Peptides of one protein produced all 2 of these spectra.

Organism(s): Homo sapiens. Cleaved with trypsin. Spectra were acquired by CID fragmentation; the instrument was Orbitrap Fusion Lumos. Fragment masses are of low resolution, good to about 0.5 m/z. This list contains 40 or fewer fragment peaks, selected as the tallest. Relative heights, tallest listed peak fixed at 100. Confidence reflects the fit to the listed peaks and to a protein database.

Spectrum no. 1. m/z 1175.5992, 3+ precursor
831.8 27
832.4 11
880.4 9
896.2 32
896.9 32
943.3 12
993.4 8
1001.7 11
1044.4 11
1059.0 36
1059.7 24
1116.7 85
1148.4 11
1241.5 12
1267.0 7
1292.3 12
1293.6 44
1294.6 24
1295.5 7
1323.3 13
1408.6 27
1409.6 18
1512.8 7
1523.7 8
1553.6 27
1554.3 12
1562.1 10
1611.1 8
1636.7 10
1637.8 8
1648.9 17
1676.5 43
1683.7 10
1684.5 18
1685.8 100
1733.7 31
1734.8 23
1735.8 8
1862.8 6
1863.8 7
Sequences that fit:
#1 [+304.2071]-DSC[+57.0215]YLTWK[+304.2071]EPLDDGGSVITNYVVER - 0.99
Ion assignments: 831.8 b8^2, 880.4 y7, 896.2 b9^2, 943.3 b5, 993.4 y8, 1001.7 b11^2, 1044.4 b6, 1059.0 b12^2, 1116.7 b13^2, 1148.4 y18^2, 1241.5 y19^2, 1267.0 b17^2, 1293.6 y12, 1294.6 y12 iso1, 1323.3 b18^2, 1408.6 y13, 1409.6 y13 iso1, 1523.7 y14, 1562.1 b22^2, 1611.1 b23^2, 1636.7 y15, 1637.8 y15 iso1, 1733.7 y16, 1734.8 y16 iso1, 1862.8 y17, 1863.8 y17 iso1

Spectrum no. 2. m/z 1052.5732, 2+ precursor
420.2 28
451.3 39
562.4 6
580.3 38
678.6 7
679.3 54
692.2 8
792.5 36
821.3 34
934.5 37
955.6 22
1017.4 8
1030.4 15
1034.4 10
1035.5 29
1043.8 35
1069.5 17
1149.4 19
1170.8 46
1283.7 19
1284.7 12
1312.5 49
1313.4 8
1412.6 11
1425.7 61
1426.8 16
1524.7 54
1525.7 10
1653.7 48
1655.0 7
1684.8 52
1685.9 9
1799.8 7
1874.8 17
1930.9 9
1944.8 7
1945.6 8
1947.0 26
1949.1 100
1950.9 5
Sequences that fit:
#1 [+304.2071]-DGGGTEITNYIVEK[+304.2071] - 0.99
Ion assignments: 420.2 b1, 451.3 y1, 562.4 y2-H2O, 580.3 y2, 679.3 y3, 692.2 b5, 792.5 y4, 821.3 b6, 934.5 b7, 955.6 y5, 1017.4 b8-H2O, 1035.5 b8, 1043.8 parent-H2O^2, 1069.5 y6, 1149.4 b9, 1170.8 y7, 1283.7 y8, 1284.7 y8 iso1, 1312.5 b10, 1313.4 b10 iso1, 1412.6 y9, 1425.7 b11, 1426.8 b11 iso1, 1524.7 b12, 1525.7 b12 iso1, 1653.7 b13, 1684.8 y13, 1685.9 y13 iso1

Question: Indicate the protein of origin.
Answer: Titin (TTN, Q8WZ42).